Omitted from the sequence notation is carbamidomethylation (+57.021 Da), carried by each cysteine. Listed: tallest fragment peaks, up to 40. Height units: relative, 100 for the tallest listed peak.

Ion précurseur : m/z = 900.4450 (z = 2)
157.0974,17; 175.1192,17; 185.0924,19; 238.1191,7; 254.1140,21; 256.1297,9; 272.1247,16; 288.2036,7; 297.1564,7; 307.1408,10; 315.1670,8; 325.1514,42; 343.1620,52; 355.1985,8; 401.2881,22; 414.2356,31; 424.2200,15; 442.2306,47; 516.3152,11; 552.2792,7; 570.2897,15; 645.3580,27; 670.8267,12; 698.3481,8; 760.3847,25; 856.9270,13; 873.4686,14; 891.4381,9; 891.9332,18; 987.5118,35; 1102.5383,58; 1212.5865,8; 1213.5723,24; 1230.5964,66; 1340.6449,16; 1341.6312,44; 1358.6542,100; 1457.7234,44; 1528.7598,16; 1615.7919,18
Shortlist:
- SPSAVQQDNLDEDLIR | 99%
Monoisotopic mass: 1798.8697 Da
Error: +3.2 ppm
Explained intensity: 98%
Backbone bonds with an ion: 15 of 15
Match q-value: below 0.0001
From protein: Ubiquitin-like modifier-activating enzyme 1 (Uba1, G3IBG3)
Precursor neutral mass: 1798.875 Da
What each peak is: 157.0974 (a2); 175.1192 (y1); 185.0924 (b2); 238.1191 (internal PSA-H2O); 254.1140 (b3-H2O); 256.1297 (internal PSA); 272.1247 (b3); 288.2036 (y2); 315.1670 (a4); 325.1514 (b4-H2O); 343.1620 (b4); 355.1985 (internal PSAV); 401.2881 (y3); 414.2356 (a5); 424.2200 (b5-H2O); 442.2306 (b5); 516.3152 (y4); 552.2792 (b6-H2O); 570.2897 (b6); 645.3580 (y5); 670.8267 (y11-H2O^2+); 698.3481 (b7); 760.3847 (y6); 856.9270 (y15^2+); 873.4686 (y7); 891.4381 (precursor-H2O^2+); 891.9332 (precursor-NH3^2+); 987.5118 (y8); 1102.5383 (y9); 1212.5865 (y10-H2O); 1213.5723 (y10-NH3); 1230.5964 (y10); 1340.6449 (y11-H2O); 1341.6312 (y11-NH3); 1358.6542 (y11); 1457.7234 (y12); 1528.7598 (y13); 1615.7919 (y14)

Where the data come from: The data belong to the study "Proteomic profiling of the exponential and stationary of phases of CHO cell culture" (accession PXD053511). The sample comes from Cricetulus griseus. The sample: strain: CHO-K1GS (non-antibody producing); material: cell pellet; medium: CD FortiCHO with 4 mM L-glutamine; treatment: cycloheximide before harvest; dose: 100 µg/ml for 5 min; time: 96 h (exponential phase). The proteins underwent trypsin digestion. The instrument in this experiment was Orbitrap Eclipse; ions were fragmented by HCD.